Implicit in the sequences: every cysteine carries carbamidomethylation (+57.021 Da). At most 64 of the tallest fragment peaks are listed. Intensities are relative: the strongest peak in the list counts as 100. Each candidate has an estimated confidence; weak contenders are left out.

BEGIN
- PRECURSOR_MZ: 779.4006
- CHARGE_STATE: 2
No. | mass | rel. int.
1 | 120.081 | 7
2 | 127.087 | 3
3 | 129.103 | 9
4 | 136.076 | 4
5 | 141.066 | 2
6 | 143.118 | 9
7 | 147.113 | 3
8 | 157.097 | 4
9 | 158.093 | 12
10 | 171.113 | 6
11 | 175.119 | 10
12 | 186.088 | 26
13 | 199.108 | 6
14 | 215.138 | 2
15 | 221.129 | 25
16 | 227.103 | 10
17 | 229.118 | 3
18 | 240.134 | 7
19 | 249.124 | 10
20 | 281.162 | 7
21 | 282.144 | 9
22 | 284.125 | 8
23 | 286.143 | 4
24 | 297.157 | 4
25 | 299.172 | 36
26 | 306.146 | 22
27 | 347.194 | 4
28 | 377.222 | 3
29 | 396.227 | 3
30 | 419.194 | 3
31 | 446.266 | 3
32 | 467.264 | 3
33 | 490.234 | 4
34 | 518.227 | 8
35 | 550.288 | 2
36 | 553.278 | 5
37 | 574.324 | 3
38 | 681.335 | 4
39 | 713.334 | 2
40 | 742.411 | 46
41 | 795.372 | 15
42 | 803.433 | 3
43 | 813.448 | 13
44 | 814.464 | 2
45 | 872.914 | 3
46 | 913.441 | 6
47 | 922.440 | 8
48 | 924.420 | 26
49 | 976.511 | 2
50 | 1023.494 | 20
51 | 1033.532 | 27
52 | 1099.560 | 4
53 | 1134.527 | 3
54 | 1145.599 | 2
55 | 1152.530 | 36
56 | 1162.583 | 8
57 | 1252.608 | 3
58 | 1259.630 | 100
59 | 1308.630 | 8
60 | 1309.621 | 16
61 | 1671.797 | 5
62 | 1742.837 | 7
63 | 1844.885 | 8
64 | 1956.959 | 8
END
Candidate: NALPEGYAPAQVAEK (confidence 0.99)
PTMs: none
Formula: C69H108N18O23
Precursor error: +2.0 ppm
Intensity explained: 57%
Cleavages seen: 12 of 14
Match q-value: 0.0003
Order taken from the database: N1-A2, A13-E14
Peak identities: {"y12": 1259.630, "y7": 742.411, "b3": 299.172, "y10": 1033.532, "b2": 186.088, "y8": 813.448, "a2": 158.093, "internal PE": 227.103, "b3-NH3": 282.144, "y1-H2O": 129.103, "internal VA-CO": 143.118, "internal PEG": 284.125, "internal PEGYA": 518.227, "y11": 1162.583, "b3-H2O": 281.162, "internal APA": 240.134, "internal PE-CO": 199.108, "b9": 913.441, "internal VA": 171.113, "y3": 347.194, "internal PAQ": 297.157, "immonium Y": 136.076, "b4": 396.227, "y1": 147.113, "internal PAQVA": 467.264, "y4": 446.266, "y5": 574.324, "y9": 976.511}

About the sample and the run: The sample was sourced from Enterobacter cloacae. Proteolytic enzyme: trypsin. Acquired on Q Exactive Plus. The peak lists were processed by MaxQuant, which moves fragments of known charge to their 1+ m/z.